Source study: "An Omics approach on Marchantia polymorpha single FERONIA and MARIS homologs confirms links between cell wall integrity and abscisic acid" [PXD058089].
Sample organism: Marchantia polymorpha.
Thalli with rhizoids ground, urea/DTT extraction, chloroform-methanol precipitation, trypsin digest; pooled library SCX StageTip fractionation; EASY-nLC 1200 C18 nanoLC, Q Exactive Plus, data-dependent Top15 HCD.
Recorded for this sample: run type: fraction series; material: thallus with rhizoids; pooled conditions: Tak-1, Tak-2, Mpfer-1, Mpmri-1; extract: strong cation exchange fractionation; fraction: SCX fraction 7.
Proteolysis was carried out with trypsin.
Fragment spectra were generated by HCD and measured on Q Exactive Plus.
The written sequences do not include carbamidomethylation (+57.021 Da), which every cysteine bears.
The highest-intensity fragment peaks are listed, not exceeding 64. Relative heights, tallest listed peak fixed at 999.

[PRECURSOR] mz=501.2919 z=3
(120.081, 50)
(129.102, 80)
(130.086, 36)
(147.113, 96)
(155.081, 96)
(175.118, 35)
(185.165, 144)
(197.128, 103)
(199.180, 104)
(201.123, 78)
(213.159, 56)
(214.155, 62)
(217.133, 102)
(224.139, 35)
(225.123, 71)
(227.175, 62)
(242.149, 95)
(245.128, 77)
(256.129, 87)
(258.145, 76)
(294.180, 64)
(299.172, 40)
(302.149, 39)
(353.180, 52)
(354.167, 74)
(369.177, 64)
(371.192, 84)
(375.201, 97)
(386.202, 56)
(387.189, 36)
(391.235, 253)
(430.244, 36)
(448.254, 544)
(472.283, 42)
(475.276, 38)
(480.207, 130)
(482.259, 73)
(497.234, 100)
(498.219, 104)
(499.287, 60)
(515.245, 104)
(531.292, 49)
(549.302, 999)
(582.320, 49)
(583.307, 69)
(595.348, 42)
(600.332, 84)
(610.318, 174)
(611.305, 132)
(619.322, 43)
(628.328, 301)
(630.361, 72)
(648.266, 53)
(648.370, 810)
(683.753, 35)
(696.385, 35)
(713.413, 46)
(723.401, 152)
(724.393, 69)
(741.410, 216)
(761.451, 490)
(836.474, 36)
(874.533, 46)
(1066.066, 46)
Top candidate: QLESGLLLVTGPFK
Certainty: firm
Not ruled out: none close
Formula: C70H116N16O20; Calculated mass: 1500.8552 Da; Bonds covered: 11 of 13; From protein: Large ribosomal subunit protein uL6 N-terminal domain-containing protein (AXG93_4421s1160, A0A176WI35); Order not fixed by the main ion series: Q1-L2, S4-G5
Matched peaks:
147.113  y(1)
294.180  y(2)
391.235  y(3)
448.254  y(4)
549.302  y(5)
648.370  y(6)
761.451  y(7)
874.533  y(8)
242.149  b(2)
371.192  b(3)
515.245  b(5)
628.328  b(6)
741.410  b(7)
129.102  y(1)-H2O
130.086  y(1)-NH3
430.244  y(4)-H2O
531.292  y(5)-H2O
630.361  y(6)-H2O
224.139  b(2)-H2O
225.123  b(2)-NH3
353.180  b(3)-H2O
354.167  b(3)-NH3
497.234  b(5)-H2O
498.219  b(5)-NH3
610.318  b(6)-H2O
611.305  b(6)-NH3
723.401  b(7)-H2O
214.155  a(2)
600.332  a(6)
713.413  a(7)
155.081  internal GP
185.165  internal LV-CO
199.180  internal LL-CO
201.123  internal VT
213.159  internal LV
217.133  internal PF-CO
227.175  internal LL
245.128  internal PF
256.129  internal TGP
258.145  internal SGL
302.149  internal GPF
387.189  internal LESG
120.081  immonium F